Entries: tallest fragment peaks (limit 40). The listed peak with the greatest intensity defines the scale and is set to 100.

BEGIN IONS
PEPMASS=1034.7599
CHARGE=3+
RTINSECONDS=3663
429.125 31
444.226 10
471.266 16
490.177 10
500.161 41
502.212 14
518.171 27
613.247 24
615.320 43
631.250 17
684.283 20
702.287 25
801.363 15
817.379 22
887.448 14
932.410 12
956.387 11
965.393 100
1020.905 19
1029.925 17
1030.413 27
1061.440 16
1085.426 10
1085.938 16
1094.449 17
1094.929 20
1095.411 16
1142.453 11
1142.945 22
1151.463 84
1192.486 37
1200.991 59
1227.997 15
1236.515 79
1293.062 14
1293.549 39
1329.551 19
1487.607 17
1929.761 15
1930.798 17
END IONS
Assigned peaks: b4-H2O 429.125, y4 471.266, a5 490.177, b5-H2O 500.161, b5 518.171, b6-H2O 613.247, y6 615.320, b6 631.250, b7-H2O 684.283, b7 702.287, b8 801.363, y8 817.379, y9 932.410, y18-H2O^2+ 956.387, y18^2+ 965.393, y19-H2O^2+ 1020.905, y19^2+ 1029.925, y10 1061.440, y20-H2O^2+ 1085.426, b20^2+ 1085.938, y20^2+ 1094.449, y21-H2O^2+ 1142.453, y21-NH3^2+ 1142.945, y21^2+ 1151.463, y11 1192.486, y22^2+ 1200.991, y23-NH3^2+ 1227.997, y23^2+ 1236.515, y24^2+ 1293.062, y12 1329.551, y14 1487.607, y18 1929.761
Candidate peptides:
  ESDDALAVNEEPSEEGTHMEDSDGSPAQR	0.99
Modifications: none
Elemental formula: C122H188N36O57S
Monoisotopic mass: 3101.2640 Da
Matched intensity: 85%
Bonds covered: 15 of 28
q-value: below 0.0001
Precursor neutral mass: 3101.258 Da
Residues whose order the peaks leave open: E1-A5, P12-E15, G16-T17, S22-D23, G24-S25, P26-R29

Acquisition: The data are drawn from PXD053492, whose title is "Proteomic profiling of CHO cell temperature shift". The sample under study is from Cricetulus griseus. Sample conditions: strain: CHO-K1 (monoclonal antibody producing); material: cells; medium: SFM-II; treatment: temperature shift to 31 °C. Proteolysis was carried out with trypsin. Instrument: Orbitrap Eclipse, HCD.